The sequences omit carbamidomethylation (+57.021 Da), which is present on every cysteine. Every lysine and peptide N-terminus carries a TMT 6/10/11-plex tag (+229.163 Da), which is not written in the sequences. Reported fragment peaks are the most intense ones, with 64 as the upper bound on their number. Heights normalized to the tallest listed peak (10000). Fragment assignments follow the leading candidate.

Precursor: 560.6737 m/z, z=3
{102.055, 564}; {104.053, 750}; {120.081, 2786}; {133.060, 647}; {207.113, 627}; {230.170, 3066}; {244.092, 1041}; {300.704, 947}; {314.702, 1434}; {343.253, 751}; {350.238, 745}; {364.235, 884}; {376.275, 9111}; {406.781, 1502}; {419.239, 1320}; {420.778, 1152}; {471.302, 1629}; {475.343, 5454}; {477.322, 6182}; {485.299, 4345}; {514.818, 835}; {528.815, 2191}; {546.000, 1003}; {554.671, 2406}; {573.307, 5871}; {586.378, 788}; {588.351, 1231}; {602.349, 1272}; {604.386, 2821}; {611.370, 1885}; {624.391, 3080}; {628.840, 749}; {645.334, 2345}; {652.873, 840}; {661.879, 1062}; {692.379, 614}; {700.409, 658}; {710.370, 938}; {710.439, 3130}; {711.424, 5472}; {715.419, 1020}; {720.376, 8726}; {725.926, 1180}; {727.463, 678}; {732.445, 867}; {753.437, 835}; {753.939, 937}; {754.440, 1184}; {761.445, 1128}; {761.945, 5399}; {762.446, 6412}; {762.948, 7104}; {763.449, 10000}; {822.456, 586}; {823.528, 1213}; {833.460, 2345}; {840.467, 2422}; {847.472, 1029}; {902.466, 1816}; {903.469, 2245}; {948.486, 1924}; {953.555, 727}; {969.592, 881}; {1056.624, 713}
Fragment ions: 376.28 is y1 +K; 477.32 is y2 +T; 624.39 is y3 +F; 711.42 is y4 +S; 840.47 is y5 +E; 953.56 is y6 +I; 343.25 is b1 +L; 314.70 is b3++ +RE; 727.46 is b4 +V; 364.24 is b4++; 420.78 is b5++ +I; 969.59 is b6 +E; 485.30 is b6++; 1056.62 is b7 +S; 528.82 is b7++; 602.35 is b8++ +F; 652.87 is b9++ +T; 822.46 is y5-H2O; 611.37 is b3-NH3; 710.44 is b4-NH3; 823.53 is b5-NH3; 554.67 is prec-H2O+++; 102.06 is imm. E; 120.08 is imm. F; 230.17 is whole tag
Candidates, best first:
  LREVIESFTK: high, 99%
Formula: C71[13C]8H132N16[15N]2O21; Error: -1.8 ppm; Protein: ATP synthase subunit alpha (CTHT_0073120, G0SHR7); Species: Chaetomium thermophilum; Measured neutral mass: 1678.999 Da; Stretches of unproven order: R2-E3
Looks chimeric with: LLEDSDMPEPFR, charge 3, m/z 559.95; its peaks: 419.24 is y3; 645.33 is y5; 700.41 is b4; 902.47 is b6

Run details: The sample originates from Thermochaetoides thermophila. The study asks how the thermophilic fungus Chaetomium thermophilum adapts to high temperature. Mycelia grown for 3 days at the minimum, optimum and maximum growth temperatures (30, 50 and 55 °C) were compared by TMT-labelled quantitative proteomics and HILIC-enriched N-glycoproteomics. The sample: strain: CGMCC 3.17990; material: mycelium; medium: CCM medium; time: 3 days growth; temperature: 30, 50 and 55 °C mixed in one TMT set; fraction: 7. Proteins were subjected to digestion with trypsin. The spectra come from Q Exactive Plus, and fragmentation was by HCD.